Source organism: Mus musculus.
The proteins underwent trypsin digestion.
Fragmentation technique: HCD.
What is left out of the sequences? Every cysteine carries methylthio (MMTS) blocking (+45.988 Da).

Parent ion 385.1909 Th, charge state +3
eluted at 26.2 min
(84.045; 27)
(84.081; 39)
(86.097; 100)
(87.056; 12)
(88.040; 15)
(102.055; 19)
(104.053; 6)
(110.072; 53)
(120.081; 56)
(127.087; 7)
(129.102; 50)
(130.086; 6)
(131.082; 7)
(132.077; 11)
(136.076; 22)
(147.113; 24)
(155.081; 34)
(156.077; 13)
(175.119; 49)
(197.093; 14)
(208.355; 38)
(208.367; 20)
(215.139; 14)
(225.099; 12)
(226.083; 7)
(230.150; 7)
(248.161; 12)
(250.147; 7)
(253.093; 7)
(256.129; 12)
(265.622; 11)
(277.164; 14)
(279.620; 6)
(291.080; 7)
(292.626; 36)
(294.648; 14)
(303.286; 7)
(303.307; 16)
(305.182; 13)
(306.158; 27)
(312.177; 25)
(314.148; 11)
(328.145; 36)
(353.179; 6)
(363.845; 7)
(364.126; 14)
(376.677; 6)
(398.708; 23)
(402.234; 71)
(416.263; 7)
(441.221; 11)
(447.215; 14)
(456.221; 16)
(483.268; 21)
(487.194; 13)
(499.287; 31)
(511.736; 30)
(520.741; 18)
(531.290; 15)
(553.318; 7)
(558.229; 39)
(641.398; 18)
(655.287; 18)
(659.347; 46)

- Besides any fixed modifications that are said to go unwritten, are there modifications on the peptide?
  Modifications to report: none.

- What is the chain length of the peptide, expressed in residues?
  Length: 11 residues.

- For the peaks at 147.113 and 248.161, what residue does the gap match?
  The spacing comes out at 101.048. That corresponds to threonine (T), residue mass 101.048.

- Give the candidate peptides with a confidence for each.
  FSHDAPPPGTK, probability 0.99

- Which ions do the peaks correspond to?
  147.11	y1 +K
248.16	y2 +T
305.18	y3 +G
402.23	y4 +P
499.29	y5 +P
250.15	y5²⁺
487.19	b4
558.23	b5 +A
279.62	b5²⁺
655.29	b6 +P
328.15	b6²⁺
129.10	y1-H2O
130.09	y1-NH3
230.15	y2-H2O
256.13	int(PGT)
353.18	int(PPGT)
84.08	K-NH3 immonium
88.04	D immonium
110.07	H immonium
120.08	F immonium

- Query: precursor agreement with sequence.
  Calc. m/z 385.1927, error -4.8 ppm.